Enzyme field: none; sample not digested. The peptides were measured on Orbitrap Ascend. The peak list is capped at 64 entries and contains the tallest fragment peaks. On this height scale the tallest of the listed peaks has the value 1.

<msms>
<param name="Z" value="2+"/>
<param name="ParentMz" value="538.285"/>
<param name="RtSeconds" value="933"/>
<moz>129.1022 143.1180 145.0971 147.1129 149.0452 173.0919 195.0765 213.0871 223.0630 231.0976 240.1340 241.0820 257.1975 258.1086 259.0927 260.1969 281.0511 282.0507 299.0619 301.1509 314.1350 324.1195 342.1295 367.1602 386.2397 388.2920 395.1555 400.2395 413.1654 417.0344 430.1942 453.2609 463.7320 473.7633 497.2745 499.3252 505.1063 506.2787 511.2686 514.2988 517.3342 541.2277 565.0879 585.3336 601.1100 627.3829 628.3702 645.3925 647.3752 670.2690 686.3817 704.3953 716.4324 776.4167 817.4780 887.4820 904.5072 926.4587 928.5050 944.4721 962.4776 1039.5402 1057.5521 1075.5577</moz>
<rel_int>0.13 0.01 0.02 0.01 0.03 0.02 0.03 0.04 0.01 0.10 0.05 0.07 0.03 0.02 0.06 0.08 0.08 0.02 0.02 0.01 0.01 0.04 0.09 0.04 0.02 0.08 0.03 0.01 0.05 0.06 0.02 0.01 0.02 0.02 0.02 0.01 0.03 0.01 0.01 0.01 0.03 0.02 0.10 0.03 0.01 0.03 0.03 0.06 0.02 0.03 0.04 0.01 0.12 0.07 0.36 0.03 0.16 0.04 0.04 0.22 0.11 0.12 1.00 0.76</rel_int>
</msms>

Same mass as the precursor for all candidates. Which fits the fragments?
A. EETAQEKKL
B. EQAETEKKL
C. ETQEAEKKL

A - EETAQEKKL.

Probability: 99%
Annotated peaks: a2 231.10 | b2-18 241.08 | b2 259.09 | y2 260.20 | internal-TAQ 301.15 | b3-18 342.13 | internal-EKK 386.24 | y3 388.29 | y7-18^2 400.24 | b4-18 413.17 | internal-ETAQ 430.19 | b8-18^2 463.73 | y8^2 473.76 | y4-18 499.33 | internal-QEKK 514.30 | y4 517.33 | b5-18 541.23 | y5-18 627.38 | y5-17 628.37 | y5 645.39 | b6-18 670.27 | y6 716.43 | y7 817.48 | b8-18 926.46 | y8-18 928.51 | b8 944.47 | p 1075.56